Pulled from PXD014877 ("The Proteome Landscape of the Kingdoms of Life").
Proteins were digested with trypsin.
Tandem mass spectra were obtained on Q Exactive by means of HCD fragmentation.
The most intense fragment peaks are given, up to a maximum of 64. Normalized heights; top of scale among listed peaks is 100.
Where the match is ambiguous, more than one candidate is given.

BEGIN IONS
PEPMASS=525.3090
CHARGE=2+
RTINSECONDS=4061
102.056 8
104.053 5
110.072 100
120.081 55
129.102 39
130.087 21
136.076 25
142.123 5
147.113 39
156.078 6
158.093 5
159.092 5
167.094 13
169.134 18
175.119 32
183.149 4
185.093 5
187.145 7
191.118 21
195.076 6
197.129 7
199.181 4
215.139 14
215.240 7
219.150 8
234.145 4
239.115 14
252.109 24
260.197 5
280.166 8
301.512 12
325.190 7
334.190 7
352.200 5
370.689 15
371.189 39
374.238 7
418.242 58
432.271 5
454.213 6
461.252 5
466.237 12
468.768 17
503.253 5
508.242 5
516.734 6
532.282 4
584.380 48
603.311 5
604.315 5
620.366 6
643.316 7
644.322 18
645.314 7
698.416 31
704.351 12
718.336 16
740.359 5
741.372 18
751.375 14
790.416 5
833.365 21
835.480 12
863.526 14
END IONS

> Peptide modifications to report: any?
No modifications to list.

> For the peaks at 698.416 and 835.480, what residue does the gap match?
Delta = 137.064; match: histidine (H) (residue mass 137.059).

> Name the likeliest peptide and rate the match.
LTHNPLNLK
Confidence: 99%

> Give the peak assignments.
110.072 [immonium H] | 129.102 [y_1-H2O] | 130.087 [y_1-NH3] | 147.113 [y_1] | 187.145 [a_2] | 197.129 [b_2-H2O] | 215.139 [b_2] | 239.115 [internal TH] | 252.109 [internal HN] | 260.197 [y_2] | 325.190 [internal NPL] | 334.190 [b_3-H2O] | 352.200 [b_3] | 374.238 [y_3] | 418.242 [y_7++] | 466.237 [b_4] | 468.768 [y_8++] | 584.380 [y_5] | 698.416 [y_6] | 790.416 [b_7] | 835.480 [y_7]

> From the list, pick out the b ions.
b2, b3, b4 and b7.